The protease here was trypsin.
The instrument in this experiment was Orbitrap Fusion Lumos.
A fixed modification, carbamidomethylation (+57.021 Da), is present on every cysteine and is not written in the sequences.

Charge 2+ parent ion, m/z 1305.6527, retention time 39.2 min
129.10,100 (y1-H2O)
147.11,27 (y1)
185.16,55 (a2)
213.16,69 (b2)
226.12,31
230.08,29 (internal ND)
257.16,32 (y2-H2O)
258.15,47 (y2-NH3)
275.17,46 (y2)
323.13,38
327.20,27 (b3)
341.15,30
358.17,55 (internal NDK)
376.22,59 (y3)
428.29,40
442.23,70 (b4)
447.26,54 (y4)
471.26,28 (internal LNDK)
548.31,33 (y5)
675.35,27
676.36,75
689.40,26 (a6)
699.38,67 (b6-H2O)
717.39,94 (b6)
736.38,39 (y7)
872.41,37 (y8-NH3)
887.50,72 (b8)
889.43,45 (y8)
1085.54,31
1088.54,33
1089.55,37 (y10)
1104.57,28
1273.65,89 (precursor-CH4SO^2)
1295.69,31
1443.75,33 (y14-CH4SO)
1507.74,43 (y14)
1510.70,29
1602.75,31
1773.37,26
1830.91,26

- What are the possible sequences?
    VLNDKFGITDGLM[Oxidation]TTVH[Oxidation]STTATQK, 90%

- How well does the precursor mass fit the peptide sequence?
  Error -3.8 ppm vs. calculated m/z 1305.6576.

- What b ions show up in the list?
  b2, b3, b4, b6 and b8.